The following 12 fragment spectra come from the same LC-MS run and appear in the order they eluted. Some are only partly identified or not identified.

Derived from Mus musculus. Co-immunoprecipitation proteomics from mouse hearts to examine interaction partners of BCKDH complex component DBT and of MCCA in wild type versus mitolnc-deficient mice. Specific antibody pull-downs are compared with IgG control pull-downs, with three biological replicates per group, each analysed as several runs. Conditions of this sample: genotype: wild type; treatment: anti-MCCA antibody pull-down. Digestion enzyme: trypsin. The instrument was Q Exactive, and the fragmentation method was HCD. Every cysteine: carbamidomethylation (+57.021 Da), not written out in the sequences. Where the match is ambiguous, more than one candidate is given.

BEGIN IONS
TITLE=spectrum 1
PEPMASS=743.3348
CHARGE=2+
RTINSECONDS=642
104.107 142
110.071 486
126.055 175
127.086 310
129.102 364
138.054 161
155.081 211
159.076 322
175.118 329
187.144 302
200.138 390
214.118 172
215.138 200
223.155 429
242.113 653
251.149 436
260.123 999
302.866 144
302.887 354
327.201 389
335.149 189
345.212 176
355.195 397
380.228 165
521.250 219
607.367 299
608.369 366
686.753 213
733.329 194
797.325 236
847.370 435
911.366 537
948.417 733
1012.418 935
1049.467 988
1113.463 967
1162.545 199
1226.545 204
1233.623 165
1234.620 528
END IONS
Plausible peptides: {"TGTLTTNQ(+0.98)M(+15.99)SVCR": "fairly confident"}
Mods: deamidation on Q8 and oxidation on M9
Chemical formula: C57H100N18O24S2
Calculated mass: 1484.6599 Da
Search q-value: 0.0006
Matched peaks: {"b2": 159.076, "y1": 175.118, "b3-18": 242.113, "b3": 260.123, "y2": 335.149, "b4-18": 355.195, "y4": 521.250, "y6-64": 733.329, "y6": 797.325, "y7-64": 847.370, "y7": 911.366, "y8-64": 948.417, "y8": 1012.418, "y9-64": 1049.467, "y9": 1113.463, "y10-64": 1162.545, "y10": 1226.545}

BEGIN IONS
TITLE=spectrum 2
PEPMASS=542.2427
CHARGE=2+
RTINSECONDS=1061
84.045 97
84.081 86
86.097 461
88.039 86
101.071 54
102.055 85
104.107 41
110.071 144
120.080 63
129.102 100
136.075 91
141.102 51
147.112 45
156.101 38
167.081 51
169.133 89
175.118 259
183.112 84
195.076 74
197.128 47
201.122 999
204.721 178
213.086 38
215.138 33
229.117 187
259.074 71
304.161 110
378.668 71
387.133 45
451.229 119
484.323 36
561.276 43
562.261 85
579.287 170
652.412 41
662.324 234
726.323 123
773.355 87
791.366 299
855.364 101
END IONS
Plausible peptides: {"DLEM(+15.99)QFQ(+0.98)R": "confident"}
Mods: oxidation on M4 and deamidation on Q7
Chemical formula: C45H70N12O17S
Calculated mass: 1082.4703 Da
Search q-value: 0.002
Matched peaks: {"imm(E-18)": 84.045, "imm(L/I)": 86.097, "a1": 88.039, "imm(Q)": 101.071, "imm(E)": 102.055, "imm(F)": 120.080, "y1": 175.118, "a2": 201.122, "b2": 229.117, "y2": 304.161, "y3": 451.229, "y4-18": 561.276, "y4-17": 562.261, "y4": 579.287, "y5-64": 662.324, "y5": 726.323, "y6-64": 791.366, "y6": 855.364}

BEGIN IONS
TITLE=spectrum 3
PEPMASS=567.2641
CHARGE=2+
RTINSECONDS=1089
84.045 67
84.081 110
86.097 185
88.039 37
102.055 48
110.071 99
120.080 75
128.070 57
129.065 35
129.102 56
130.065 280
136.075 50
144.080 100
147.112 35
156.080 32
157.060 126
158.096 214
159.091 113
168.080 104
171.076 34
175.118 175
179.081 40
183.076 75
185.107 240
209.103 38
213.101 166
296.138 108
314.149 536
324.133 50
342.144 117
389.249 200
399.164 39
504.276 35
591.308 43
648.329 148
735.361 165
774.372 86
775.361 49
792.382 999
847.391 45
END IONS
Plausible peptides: {"(+26.02)-EWGSGSDTLR": "fairly confident"}
Mods: an acetaldehyde adduct on the N-terminus
Calculated mass: 1132.5149 Da
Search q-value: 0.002
Matched peaks: {"imm(E-18)": 84.045, "imm(L/I)": 86.097, "imm(D)": 88.039, "imm(E)": 102.055, "a1": 128.070, "imm(W)": 159.091, "y1": 175.118, "a2": 314.149, "b2-18": 324.133, "b2": 342.144, "y3": 389.249, "b3": 399.164, "y4": 504.276, "y5": 591.308, "y6": 648.329, "y7": 735.361, "y8-18": 774.372, "y8-17": 775.361, "y8": 792.382}

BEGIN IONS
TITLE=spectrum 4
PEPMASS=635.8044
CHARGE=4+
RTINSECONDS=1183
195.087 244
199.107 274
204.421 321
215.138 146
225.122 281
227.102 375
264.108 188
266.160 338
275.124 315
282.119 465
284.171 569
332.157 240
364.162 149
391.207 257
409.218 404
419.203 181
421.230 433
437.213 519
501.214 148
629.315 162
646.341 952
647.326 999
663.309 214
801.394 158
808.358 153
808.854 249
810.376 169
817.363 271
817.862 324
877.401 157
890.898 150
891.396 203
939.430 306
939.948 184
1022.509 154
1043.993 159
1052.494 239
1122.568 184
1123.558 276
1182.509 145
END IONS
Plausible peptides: {"(+43.01)-LSGHPEFEAGNVHTDFIPQHHK": "doubtful"}
Matched peaks: {"int SGH-18": 264.108, "y2-18": 266.160, "int SGH": 282.119, "y2": 284.171, "int HPE": 364.162, "y3": 421.230, "y5-17": 629.315, "y5": 646.341, "b15-18^2": 808.854, "b15^2": 817.862, "b16^2": 891.396, "b17-17^2": 939.430, "y9": 1122.568, "b11": 1182.509}

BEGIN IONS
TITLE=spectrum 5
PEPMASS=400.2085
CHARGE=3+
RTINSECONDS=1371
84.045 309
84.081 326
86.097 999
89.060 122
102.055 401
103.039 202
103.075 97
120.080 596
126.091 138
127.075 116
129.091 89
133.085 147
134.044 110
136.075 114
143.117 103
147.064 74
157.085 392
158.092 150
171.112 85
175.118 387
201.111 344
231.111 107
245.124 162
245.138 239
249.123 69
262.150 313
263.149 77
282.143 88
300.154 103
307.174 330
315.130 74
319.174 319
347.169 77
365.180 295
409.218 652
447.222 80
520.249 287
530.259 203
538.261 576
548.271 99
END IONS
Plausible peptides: {"(+42.01)-KEFTLEFSR": "fairly confident"}
Mods: acetylation on the N-terminus
Chemical formula: C55H83N13O17
Calculated mass: 1197.6030 Da
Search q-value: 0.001
Matched peaks: {"imm(E-18)": 84.045, "imm(K-17)": 84.081, "imm(L/I)": 86.097, "imm(E)": 102.055, "imm(F)": 120.080, "a1": 143.117, "y1-17": 158.092, "b1": 171.112, "y1": 175.118, "int FT-18": 231.111, "y2-17": 245.124, "int FT": 249.123, "y2": 262.150, "b2-18": 282.143, "b2": 300.154, "y3": 409.218, "b3": 447.222, "y4-18": 520.249, "b4-18": 530.259, "y4": 538.261, "b4": 548.271}

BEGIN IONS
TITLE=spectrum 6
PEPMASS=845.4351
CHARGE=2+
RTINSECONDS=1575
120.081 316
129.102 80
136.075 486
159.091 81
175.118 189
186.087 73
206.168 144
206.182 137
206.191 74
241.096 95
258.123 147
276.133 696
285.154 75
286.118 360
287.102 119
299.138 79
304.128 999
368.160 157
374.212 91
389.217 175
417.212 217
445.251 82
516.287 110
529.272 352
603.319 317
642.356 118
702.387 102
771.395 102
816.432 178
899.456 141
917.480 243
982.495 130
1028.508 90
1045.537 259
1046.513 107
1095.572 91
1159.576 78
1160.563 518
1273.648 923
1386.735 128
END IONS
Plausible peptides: {"(+42.01)-NFILDQTNVSAAAQR": "leaning"}
Matched peaks: {"imm(F)": 120.081, "y1": 175.118, "a2": 276.133, "b2-18": 286.118, "b2-17": 287.102, "b2": 304.128, "y3": 374.212, "a3": 389.217, "b3": 417.212, "y4": 445.251, "y5": 516.287, "y6": 603.319, "y7": 702.387, "y8": 816.432, "y9": 917.480, "y10-17": 1028.508, "y10": 1045.537, "y11": 1160.563, "y12": 1273.648, "y13": 1386.735}

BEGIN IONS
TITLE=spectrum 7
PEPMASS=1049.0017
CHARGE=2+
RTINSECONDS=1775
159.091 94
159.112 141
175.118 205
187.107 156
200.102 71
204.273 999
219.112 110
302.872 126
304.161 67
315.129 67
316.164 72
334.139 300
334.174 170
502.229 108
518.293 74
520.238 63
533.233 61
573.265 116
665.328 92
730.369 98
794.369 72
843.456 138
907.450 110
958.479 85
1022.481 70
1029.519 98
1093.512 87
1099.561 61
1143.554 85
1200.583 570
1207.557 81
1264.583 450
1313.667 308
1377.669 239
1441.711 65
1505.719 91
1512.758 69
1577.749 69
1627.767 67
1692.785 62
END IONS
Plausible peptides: {"SVFADAQLGNADIEM(+15.99)TLER as its M+1 isotope": "confident"}
Mods: oxidation on M15
Chemical formula: C88H142N24O33S
Calculated mass: 2094.9892 Da
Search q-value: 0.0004
Matched peaks: {"a2": 159.112, "y1": 175.118, "b2": 187.107, "int AQ": 200.102, "int FA": 219.112, "y2": 304.161, "int DAQ": 315.129, "b3-18": 316.164, "int FAD": 334.139, "b3": 334.174, "b5-18": 502.229, "y4": 518.293, "b5": 520.238, "b6-18": 573.265, "y5": 665.328, "y6-64": 730.369, "y6": 794.369, "y7-64": 843.456, "y7": 907.450, "y8-64": 958.479, "y8": 1022.481, "y9-64": 1029.519, "y9": 1093.512, "y10-64": 1143.554, "y11-64": 1200.583, "y10": 1207.557, "y11": 1264.583, "y12-64": 1313.667, "y12": 1377.669, "y13": 1505.719, "y14-64": 1512.758}

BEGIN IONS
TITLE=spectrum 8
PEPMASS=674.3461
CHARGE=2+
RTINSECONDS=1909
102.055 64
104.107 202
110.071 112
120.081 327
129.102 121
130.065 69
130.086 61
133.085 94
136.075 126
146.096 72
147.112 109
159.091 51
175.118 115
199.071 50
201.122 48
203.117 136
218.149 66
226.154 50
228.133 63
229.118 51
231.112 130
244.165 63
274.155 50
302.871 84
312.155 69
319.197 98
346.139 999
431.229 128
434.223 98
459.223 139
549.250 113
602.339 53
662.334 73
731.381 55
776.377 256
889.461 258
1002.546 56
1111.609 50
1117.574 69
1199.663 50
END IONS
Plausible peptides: {"(+26.02)-FGDLLNIDDTAK": "fairly confident"}
Mods: an acetaldehyde adduct on the N-terminus
Calculated mass: 1346.6718 Da
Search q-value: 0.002
Matched peaks: {"imm(F)": 120.081, "y1-18": 129.102, "y1-17": 130.086, "a1": 146.096, "y1": 147.112, "y2-17": 201.122, "a2": 203.117, "y2": 218.149, "int LN": 228.133, "int DL": 229.118, "b2": 231.112, "y3": 319.197, "b3": 346.139, "a4": 431.229, "y4": 434.223, "b4": 459.223, "y5": 549.250, "y6": 662.334, "y7": 776.377, "y8": 889.461, "y9": 1002.546, "y10": 1117.574}

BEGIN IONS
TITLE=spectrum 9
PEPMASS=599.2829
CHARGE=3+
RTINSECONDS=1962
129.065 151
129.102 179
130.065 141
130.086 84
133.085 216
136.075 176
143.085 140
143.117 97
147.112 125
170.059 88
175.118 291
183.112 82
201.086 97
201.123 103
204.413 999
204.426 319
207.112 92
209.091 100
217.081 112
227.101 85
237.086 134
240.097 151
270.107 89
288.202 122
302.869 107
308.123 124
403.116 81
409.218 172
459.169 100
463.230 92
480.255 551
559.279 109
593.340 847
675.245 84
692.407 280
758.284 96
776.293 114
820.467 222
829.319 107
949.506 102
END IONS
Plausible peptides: {"(+42.01)-ETADTDTAEQVIASFR": "leaning"}
Matched peaks: {"y1": 175.118, "int AE": 201.086, "int DT": 217.081, "y3": 409.218, "b4": 459.169, "y4-17": 463.230, "y4": 480.255, "y5": 593.340, "b6": 675.245, "y6": 692.407, "b7-18": 758.284, "b7": 776.293, "y7": 820.467, "b8-18": 829.319, "y8": 949.506}

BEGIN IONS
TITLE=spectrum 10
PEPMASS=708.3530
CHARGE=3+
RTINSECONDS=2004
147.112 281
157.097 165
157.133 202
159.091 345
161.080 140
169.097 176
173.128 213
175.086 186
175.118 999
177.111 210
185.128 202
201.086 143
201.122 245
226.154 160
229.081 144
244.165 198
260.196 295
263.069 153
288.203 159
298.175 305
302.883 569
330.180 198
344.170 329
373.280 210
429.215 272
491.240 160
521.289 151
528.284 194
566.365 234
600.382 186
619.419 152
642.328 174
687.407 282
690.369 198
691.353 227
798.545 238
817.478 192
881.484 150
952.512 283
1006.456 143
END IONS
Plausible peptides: {"SPLMVNSNYYAM(+15.99)DFVLIK as its M+2 isotope": "confident"}
Mods: oxidation on M12
Chemical formula: C97H149N21O28S2
Calculated mass: 2120.0322 Da
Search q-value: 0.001
Matched peaks: {"y1": 147.112, "a2": 157.097, "y2": 260.196, "b3": 298.175, "y3": 373.280, "b4": 429.215, "b5": 528.284, "y5": 619.419, "b6": 642.328, "y7-64": 817.478, "y7": 881.484, "y8": 952.512, "b9": 1006.456}

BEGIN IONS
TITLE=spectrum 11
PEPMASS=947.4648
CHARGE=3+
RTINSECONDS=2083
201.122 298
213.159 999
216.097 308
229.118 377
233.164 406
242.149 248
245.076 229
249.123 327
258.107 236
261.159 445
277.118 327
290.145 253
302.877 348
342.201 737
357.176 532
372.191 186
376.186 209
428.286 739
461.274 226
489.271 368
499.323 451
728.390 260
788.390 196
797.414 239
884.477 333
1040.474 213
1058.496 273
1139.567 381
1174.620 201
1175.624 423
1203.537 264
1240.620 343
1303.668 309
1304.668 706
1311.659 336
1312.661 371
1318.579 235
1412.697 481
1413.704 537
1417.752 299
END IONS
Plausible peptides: {"VEQIAAIAQELNELDYHDAVNVN(+0.98)DR": "tentative", "VEQIAAIAQELNELDYHDAVN(+0.98)VNDR": "doubtful"}
Matched peaks, taking the likeliest candidate: {"a2": 201.122, "b2": 229.118, "y2": 290.145, "b3": 357.176, "y7": 788.390, "y9": 1040.474, "y10": 1203.537}

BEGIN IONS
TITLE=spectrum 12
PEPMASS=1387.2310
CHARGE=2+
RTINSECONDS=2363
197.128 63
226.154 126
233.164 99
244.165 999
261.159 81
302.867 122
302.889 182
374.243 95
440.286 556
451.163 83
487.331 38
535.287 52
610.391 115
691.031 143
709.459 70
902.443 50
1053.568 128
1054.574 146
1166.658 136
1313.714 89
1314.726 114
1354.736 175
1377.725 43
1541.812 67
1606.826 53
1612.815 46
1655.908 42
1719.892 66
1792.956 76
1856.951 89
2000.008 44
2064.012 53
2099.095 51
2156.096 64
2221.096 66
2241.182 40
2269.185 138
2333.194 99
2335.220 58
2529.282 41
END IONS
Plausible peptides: {"FILLDNTVHLFSM(+15.99)EGSIEVGIPVPK as its M+2 isotope": "fairly confident"}
Mods: oxidation on M13
Chemical formula: C128H203N29O37S
Calculated mass: 2770.4615 Da
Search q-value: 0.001
Matched peaks: {"int PV": 197.128, "y2-18": 226.154, "a2": 233.164, "y2": 244.165, "b2": 261.159, "b3": 374.243, "y4": 440.286, "b4": 487.331, "y6": 610.391, "y7": 709.459, "b9": 1053.568, "b9 13C": 1054.574, "b10": 1166.658, "b11": 1313.714, "b11 13C": 1314.726, "p-17^2": 1377.725, "y15-64": 1541.812}